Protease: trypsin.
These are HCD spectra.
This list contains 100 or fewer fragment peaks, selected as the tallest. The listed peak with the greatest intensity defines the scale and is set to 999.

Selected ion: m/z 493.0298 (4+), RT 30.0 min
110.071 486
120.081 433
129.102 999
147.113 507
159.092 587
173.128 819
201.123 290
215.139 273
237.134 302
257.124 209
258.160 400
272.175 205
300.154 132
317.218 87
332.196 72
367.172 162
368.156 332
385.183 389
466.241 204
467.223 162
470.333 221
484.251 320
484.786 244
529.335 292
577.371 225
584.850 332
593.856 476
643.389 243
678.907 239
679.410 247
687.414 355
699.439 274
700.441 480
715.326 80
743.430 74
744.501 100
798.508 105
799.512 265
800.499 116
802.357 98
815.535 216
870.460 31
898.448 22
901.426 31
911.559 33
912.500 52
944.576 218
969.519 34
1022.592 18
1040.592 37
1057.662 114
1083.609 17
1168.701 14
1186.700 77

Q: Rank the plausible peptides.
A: QQQVEAVELEAKEVLKK, confident

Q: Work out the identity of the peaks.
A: {"147.113": "y1", "744.501": "y6", "815.535": "y7", "944.576": "y8", "1057.662": "y9", "529.335": "y9 2+", "1186.700": "y10", "593.856": "y10 2+", "643.389": "y11 2+", "678.907": "y12 2+", "743.430": "y13 2+", "257.124": "b2", "385.183": "b3", "484.251": "b4", "129.102": "y1-H2O", "470.333": "y4-NH3", "798.508": "y7-NH3", "1168.701": "y10-H2O", "584.850": "y10-H2O 2+", "367.172": "b3-H2O", "368.156": "b3-NH3", "466.241": "b4-H2O", "467.223": "b4-NH3", "300.154": "internal VEA", "679.410": "y12 2+ M+1"}

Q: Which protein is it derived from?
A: Kinectin (KTN1, Q86UP2), residues 1062 to 1078.

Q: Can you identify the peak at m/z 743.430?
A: What appears at m/z 743.430 is y13 2+, namely the last 13 residues (EAVELEAKEVLKK), charge 2+.